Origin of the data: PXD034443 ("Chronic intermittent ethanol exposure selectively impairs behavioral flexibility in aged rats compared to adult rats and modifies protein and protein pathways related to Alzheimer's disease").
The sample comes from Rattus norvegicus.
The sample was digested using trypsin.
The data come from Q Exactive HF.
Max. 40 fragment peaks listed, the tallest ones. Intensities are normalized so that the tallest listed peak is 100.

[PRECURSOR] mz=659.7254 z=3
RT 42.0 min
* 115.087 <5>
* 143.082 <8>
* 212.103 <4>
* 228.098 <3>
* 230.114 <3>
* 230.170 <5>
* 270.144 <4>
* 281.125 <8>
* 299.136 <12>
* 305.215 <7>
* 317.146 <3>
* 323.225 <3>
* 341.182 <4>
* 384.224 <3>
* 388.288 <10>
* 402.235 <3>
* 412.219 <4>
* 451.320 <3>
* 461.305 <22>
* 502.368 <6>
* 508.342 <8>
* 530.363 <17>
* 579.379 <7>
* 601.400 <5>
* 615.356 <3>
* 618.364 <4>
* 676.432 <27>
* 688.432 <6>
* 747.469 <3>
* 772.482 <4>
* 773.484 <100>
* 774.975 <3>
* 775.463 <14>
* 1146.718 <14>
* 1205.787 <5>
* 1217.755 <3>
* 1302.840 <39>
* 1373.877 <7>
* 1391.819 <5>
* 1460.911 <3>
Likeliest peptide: AASSISSAPK[TMTpro]PPAGK[TMTpro]
ID confidence: confident
Mods: a TMTpro tag on K10 and a TMTpro tag on K15; Elemental formula: C75[13C]14H151N19[15N]4O26; Theoretical neutral mass: 1976.1552 Da; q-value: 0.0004
Annotation: 115.087 is a2 | 143.082 is b2 | 212.103 is b3-H2O | 230.114 is b3 | 299.136 is b4-H2O | 305.215 is whole tag | 317.146 is b4 | 412.219 is b5-H2O | 451.320 is y1 | 502.368 is int. PK[TMTpro]-CO | 508.342 is y2 | 530.363 is int. PK[TMTpro] | 579.379 is y3 | 601.400 is int. APK[TMTpro] | 676.432 is y4 | 688.432 is int. SAPK[TMTpro] | 773.484 is y5 | 1205.787 is y6 | 1302.840 is y7 | 1373.877 is y8 | 1460.911 is y9